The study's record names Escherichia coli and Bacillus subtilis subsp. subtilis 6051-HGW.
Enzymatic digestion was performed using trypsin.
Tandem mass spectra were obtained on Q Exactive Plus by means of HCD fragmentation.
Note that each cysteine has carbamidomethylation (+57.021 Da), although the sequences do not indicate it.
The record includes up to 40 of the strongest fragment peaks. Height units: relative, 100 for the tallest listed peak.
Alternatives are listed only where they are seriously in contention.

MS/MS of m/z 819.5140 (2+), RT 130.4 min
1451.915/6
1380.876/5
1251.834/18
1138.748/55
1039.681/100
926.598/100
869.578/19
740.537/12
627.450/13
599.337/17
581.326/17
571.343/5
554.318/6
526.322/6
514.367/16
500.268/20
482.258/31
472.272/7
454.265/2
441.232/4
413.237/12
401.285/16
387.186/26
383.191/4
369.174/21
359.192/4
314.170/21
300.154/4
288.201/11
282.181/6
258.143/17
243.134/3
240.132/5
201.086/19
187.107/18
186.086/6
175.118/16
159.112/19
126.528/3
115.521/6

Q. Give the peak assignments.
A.
y8+	926.598
y9+	1039.681
y10+	1138.748
b5-H2O+	482.258
b4+	387.186
internal-AEL	314.170
b4-H2O+	369.174
b5+	500.268
a2+	159.112
y7+	869.578
internal-AE	201.086
y11+	1251.834
b2+	187.107
b6-H2O+	581.326
b6+	599.337
b3+	258.143
y4+	514.367
y3+	401.285
y1+	175.118
y5+	627.450
internal-VAEL	413.237
y6+	740.537
y2+	288.201
a5+	472.272
y13+	1451.915
y12+	1380.876
a6+	571.343
b3-H2O+	240.132
a4+	359.192
internal-VAE	300.154
internal-EL	243.134

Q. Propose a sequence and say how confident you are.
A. SVAELVIGELLLLLR (0.99)

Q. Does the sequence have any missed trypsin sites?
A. No site was missed.

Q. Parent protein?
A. D-3-phosphoglycerate dehydrogenase (serA, P0A9T2, Escherichia coli), residues 111 to 125.

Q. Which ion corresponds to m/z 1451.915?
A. That peak, m/z 1451.915, is y13+: the last 13 residues (AELVIGELLLLLR), charge 1+.

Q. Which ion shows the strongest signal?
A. That's y8+ at m/z 926.598, in other words the last 8 residues (GELLLLLR), charge 1+.